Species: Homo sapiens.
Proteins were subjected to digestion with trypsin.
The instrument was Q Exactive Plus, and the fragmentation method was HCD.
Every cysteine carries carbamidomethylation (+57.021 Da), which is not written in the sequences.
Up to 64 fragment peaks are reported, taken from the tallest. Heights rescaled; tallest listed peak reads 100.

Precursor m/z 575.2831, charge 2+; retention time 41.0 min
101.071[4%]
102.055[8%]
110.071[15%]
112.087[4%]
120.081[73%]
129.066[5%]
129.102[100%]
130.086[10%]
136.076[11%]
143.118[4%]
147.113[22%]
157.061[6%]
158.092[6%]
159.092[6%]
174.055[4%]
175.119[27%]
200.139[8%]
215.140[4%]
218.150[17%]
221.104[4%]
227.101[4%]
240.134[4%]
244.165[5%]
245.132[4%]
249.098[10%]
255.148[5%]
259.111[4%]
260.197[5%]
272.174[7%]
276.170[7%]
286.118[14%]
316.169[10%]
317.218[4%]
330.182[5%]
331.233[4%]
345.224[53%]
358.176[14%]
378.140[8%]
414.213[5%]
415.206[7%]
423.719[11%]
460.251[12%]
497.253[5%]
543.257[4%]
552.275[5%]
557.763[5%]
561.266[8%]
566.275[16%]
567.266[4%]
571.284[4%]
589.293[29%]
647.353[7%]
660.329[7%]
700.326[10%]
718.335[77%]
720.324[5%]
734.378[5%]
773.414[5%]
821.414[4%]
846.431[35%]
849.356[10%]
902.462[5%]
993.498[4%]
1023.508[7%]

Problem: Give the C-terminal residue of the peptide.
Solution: R (arginine).

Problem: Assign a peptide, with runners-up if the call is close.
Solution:
#1 [+27.9949]-QFKEEDGLR [high, 90%]

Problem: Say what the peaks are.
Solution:
immonium Q: 101.071
immonium E: 102.055
immonium R-NH3: 112.087
immonium F: 120.081
a(1): 129.066
b(1): 157.061
y(1)-NH3: 158.092
y(1): 175.119
int. FK: 276.170
b(2)-H2O: 286.118
y(3): 345.224
b(3)-H2O: 414.213
y(7) 2+: 423.719
y(4): 460.251
y(8) 2+: 497.253
b(4)-H2O: 543.257
b(4): 561.266
p-H2O 2+: 566.275
y(5)-H2O: 571.284
y(5): 589.293
y(6)-H2O: 700.326
y(6): 718.335
y(7): 846.431
y(8): 993.498